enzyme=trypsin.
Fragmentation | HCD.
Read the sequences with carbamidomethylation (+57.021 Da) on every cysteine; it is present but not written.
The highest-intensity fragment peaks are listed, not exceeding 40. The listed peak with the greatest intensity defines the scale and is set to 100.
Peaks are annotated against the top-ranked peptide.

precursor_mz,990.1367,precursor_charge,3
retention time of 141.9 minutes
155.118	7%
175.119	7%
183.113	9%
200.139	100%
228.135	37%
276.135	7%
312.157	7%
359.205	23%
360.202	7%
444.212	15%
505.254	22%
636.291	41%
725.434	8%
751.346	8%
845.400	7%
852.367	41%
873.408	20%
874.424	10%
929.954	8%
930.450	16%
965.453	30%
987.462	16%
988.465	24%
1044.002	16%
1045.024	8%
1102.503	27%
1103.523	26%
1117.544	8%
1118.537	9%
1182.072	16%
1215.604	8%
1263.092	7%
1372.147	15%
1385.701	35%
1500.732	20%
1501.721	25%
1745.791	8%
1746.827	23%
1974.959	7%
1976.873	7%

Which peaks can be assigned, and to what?
175.119 = y1 +R, 505.254 = y4 +SWG, 636.291 = y5 +M, 852.367 = y7 +TD, 965.453 = y8 +I, 1102.503 = y9 +H, 1215.604 = y10 +L, 1385.701 = y12 +GL, 1500.732 = y13 +D, 1745.791 = y16 +GGM, 873.408 = y16^2+, 929.954 = y17^2+ +L, 987.462 = y18^2+ +D, 1044.002 = y19^2+ +I, 1117.544 = y20^2+ +F, 1263.092 = y23^2+ +YGA, 228.135 = b2 +NI, 444.212 = b4 +TD, 312.157 = b3-NH3, 200.139 = a2, 276.135 = int. GAF, 930.450 = y17^2+ M+1

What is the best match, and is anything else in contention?
NITDYGAFIDLGGMDGLLHITDMSWGR
Reliability: confident